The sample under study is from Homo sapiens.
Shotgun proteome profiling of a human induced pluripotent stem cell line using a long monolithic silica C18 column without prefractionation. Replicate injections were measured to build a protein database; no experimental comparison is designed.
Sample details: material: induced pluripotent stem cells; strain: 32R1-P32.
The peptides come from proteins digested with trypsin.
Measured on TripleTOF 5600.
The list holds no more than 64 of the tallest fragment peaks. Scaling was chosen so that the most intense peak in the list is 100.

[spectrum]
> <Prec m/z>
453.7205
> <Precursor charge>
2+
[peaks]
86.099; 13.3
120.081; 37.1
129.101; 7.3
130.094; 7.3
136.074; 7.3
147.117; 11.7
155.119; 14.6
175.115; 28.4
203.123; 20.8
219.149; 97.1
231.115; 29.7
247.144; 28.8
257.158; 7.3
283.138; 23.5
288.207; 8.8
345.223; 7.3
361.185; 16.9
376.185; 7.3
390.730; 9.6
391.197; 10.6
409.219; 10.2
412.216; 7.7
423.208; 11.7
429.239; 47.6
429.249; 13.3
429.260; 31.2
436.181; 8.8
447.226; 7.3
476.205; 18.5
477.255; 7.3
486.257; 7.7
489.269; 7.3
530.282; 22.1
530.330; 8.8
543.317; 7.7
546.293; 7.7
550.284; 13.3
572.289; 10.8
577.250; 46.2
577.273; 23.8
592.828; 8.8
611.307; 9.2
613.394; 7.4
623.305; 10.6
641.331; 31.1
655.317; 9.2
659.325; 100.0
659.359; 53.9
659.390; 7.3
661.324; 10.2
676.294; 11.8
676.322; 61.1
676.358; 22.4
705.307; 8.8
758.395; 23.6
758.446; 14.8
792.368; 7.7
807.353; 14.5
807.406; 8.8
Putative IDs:
1) VMVTDADR [0.99]
Modifications: none | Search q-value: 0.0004 | Protein's organism: Homo sapiens | Order not shown by the fragments: A6-D7
Interpreted peaks:
y1: 175.115
a2: 203.123
b2: 231.115
y3: 361.185
y4: 476.205
y5: 577.250
y6: 676.322
y7: 807.353